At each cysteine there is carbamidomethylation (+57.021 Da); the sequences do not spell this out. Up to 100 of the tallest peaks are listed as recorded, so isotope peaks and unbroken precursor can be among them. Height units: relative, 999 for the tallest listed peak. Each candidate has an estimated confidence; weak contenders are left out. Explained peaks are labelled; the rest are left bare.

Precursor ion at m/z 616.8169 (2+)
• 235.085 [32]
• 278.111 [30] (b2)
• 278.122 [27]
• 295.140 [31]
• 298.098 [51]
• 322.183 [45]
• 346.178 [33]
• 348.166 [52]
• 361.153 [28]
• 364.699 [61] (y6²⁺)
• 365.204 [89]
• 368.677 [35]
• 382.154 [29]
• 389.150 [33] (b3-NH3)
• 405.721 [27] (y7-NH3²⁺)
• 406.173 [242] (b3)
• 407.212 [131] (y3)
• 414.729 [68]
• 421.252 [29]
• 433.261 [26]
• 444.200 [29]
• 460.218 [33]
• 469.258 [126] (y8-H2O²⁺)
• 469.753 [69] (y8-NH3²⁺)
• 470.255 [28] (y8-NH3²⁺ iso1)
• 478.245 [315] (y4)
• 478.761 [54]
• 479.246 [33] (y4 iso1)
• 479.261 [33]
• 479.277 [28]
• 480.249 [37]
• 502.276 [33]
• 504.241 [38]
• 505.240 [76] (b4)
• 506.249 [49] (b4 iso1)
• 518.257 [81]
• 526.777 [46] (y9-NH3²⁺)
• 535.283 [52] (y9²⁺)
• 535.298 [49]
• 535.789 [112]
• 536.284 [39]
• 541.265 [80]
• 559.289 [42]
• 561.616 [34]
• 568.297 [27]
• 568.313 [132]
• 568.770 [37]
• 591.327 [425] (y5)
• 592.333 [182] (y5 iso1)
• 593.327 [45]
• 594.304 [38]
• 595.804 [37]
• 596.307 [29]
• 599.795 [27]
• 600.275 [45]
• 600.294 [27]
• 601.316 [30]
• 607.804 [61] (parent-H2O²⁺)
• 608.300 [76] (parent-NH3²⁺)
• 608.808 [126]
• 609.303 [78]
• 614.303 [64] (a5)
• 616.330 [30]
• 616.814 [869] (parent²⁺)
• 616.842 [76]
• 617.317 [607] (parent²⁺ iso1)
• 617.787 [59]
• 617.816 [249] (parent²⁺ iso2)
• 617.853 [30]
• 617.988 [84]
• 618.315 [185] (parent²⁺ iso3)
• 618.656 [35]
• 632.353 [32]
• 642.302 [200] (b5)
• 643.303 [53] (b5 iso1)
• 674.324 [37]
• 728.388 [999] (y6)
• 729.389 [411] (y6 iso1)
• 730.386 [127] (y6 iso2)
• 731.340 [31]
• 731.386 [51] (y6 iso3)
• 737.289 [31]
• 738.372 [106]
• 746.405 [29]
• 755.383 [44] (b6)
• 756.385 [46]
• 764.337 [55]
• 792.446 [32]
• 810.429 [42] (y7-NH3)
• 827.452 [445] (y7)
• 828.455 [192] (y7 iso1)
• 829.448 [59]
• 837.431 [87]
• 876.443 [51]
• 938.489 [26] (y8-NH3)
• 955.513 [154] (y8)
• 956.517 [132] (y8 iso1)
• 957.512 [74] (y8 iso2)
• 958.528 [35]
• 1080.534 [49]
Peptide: YNQVHIATMR (confidence 0.99)
Modified residues: none
Theoretical neutral mass: 1231.6132 Da
Explained intensity: 70%
Bonds covered: 7 of 9
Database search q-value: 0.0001
Precursor neutral mass: 1231.619 Da
Residues whose order the peaks leave open: T8-R10

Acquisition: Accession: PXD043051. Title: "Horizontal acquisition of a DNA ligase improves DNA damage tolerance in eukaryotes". This one is from Adineta vaga. Sample details: material: whole animal soluble protein extract. Peptides were generated by digestion with trypsin. Run on timsTOF Pro.